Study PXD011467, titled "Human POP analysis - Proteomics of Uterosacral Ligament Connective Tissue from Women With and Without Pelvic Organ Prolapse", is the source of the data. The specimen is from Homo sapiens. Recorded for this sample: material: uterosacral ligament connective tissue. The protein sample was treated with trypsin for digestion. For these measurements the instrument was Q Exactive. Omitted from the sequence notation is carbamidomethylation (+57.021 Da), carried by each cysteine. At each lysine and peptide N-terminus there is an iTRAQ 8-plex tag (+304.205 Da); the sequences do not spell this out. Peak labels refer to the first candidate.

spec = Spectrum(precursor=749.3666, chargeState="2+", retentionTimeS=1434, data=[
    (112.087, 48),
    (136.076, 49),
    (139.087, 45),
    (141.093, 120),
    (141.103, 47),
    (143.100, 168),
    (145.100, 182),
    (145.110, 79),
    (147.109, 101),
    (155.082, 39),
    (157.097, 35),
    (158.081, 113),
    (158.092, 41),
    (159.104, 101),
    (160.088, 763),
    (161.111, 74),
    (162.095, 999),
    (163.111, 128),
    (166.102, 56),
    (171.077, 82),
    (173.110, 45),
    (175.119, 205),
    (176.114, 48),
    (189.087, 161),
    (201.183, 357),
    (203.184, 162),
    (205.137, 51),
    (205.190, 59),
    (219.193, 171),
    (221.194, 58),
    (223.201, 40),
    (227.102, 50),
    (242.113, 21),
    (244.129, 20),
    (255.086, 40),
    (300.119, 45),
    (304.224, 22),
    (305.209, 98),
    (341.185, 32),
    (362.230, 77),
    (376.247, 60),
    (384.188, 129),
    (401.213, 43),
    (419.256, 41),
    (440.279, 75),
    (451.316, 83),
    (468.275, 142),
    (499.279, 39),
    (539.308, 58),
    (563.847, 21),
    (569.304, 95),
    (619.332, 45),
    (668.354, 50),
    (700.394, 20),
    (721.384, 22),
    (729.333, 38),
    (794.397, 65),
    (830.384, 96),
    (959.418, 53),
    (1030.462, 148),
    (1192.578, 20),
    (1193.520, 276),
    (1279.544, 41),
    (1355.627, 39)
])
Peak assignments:
112.087: R-NH3 immonium
136.076: Y immonium
158.092: y1-NH3
175.119: y1
384.188: y3-NH3
401.213: y3
440.279: a1
468.275: b1
539.308: b2
569.304: y5
668.354: b3
729.333: y6
830.384: y7
959.418: y8
1030.462: y9
Ranking:
1) YAETCPAPER: 99%
Modifications: only the fixed ones; Formula: C57[13C]7H100N17[15N]O21S; Monoisotopic mass: 1496.7236 Da; Precursor error: -3.3 ppm; Backbone bonds with an ion: 7 of 9; Neutral mass: 1496.719 Da